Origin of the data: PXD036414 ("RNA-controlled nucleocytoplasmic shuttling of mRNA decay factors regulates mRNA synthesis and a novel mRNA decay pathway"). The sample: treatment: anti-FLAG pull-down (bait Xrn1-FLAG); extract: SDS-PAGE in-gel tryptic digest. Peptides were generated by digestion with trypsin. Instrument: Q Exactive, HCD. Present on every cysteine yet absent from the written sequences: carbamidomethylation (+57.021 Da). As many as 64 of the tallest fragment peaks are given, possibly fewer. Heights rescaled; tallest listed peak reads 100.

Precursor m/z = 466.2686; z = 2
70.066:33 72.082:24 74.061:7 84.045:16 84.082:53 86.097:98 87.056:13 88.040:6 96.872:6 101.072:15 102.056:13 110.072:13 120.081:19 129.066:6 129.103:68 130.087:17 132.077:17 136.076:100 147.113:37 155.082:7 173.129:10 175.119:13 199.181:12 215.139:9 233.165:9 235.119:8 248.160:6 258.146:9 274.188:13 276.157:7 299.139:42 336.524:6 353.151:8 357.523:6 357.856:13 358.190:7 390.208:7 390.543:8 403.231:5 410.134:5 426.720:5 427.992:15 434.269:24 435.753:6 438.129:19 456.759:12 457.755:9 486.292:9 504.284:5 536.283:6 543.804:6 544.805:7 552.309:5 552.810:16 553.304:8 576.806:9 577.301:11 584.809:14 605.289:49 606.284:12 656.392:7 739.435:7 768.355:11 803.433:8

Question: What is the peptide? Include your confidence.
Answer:
- KM(ox)GLPIEK [99%]

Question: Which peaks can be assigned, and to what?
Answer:
| m/z | ion |
|---|---|
| 70.066 | immonium P |
| 84.045 | immonium E-H2O |
| 84.082 | immonium K-NH3 |
| 86.097 | immonium L/I |
| 102.056 | immonium E |
| 129.103 | y1-H2O |
| 130.087 | y1-NH3 |
| 147.113 | y1 |
| 258.146 | y2-H2O |
| 276.157 | y2 |
| 434.269 | prec-CH4SO^2 |
| 457.755 | prec-NH3^2 |
| 486.292 | y4 |
| 656.392 | b6 |
| 739.435 | y7-CH4SO |
| 803.433 | y7 |

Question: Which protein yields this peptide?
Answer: Threonine synthase (THR4, P16120), residues 290 to 297.

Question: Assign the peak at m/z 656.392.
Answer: m/z 656.392 is labelled b6, which refers to the first 6 residues (KMGLPI), charge 1+.